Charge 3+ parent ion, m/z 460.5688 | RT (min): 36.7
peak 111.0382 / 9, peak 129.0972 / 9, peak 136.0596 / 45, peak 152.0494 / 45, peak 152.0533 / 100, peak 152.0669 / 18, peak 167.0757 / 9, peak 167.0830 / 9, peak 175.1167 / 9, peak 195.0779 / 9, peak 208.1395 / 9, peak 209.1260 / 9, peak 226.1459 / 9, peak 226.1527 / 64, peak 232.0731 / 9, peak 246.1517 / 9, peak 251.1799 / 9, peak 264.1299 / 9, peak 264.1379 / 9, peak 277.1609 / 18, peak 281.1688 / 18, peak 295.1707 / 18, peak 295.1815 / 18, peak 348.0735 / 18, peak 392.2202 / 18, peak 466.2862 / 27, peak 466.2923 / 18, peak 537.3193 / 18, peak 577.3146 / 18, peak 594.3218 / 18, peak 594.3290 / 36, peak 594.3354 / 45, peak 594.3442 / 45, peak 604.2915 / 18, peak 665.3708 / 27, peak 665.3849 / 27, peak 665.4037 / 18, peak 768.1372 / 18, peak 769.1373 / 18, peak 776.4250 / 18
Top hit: KPS(ph)PPQAGAYKR
Confidence: confident, 99%
Modified residues: phosphorylation on S3 | Molecular formula: C58H95N18O19P | Precursor mass error: +6.3 ppm | Stretches of unproven order: K1-P2, S3-Q6, Y10-K11
Ion assignments: y1 (175.12), b2-NH3 (209.13), b2 (226.15), b3-H3PO4 (295.18), y3 (466.29), y4 (537.32), y5-NH3 (577.31), y5 (594.34), y6 (665.37)

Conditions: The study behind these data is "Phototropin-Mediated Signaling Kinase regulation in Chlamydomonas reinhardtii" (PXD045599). The sample under study is from Chlamydomonas reinhardtii. Proteins were proteolysed with trypsin. The mass spectrometer used for acquisition was TripleTOF 5600.